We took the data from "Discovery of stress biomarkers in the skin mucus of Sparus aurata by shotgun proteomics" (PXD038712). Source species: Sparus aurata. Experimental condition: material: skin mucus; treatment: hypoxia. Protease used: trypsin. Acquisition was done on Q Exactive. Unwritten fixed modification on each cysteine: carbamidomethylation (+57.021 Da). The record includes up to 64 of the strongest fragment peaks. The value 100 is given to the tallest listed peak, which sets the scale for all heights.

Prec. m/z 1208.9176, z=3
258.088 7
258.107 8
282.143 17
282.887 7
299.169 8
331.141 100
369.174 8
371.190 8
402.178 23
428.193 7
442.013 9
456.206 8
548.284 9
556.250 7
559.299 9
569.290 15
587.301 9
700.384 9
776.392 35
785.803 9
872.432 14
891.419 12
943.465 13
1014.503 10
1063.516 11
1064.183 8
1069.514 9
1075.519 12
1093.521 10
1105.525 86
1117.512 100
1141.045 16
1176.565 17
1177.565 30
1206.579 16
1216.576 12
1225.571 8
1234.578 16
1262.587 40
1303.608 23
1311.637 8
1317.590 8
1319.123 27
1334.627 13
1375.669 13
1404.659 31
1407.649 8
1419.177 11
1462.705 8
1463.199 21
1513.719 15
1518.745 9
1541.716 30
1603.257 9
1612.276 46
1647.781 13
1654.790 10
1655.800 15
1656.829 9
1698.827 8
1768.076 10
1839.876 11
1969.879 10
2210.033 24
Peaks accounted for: 548.284: y4 | 776.392: y6 +VE | 891.419: y7 +D | 1117.512: y9 +PE | 1216.576: y10 +V | 1303.608: y11 +S | 1404.659: y12 +T | 1541.716: y13 +H | 1654.790: y14 +L | 1839.876: y16 +GQ | 2210.033: y19 +PCL | 1105.525: y19^2 | 1141.045: y20^2 +A | 1176.565: y21^2 +A | 1262.587: y23^2 +GD | 1319.123: y24^2 +L | 1375.669: y25^2 +L | 1419.177: y26^2 +S | 1462.705: y27^2 +S | 1612.276: y30^2 +PTT | 1647.781: y31^2 +A | 331.141: b3 +ACV | 402.178: b4 +A | 1225.571: y22-NH3^2 | 1603.257: y30-H2O^2 | 258.088: int PC | 258.107: int DAA | 299.169: int LGQ | 371.190: int APTT | 428.193: int CVAP | 556.250: int PCLGQ | 587.301: int PTTSSL | 1463.199: y27^2 M+1 | 1655.800: y14 M+1
Peptide call: ACVAPTTSSLLGDAAPCLGQLHTSVPEDVEMLER
Estimated probability: 0.99
Chemical formula: C152H250N42O54S3
Mass error: +1.1 ppm
Share of listed intensity explained: 70%
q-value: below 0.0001
Source protein: Histone deacetylase 10 (hdac10, A0A671YS73)
Protein positions: 616-649
Observed mass: 3623.731 Da
Residues whose order the peaks leave open: A1-V3, P5-T7, G12-D13, P16-L18, G19-Q20, P26-E27, V29-E30, M31-R34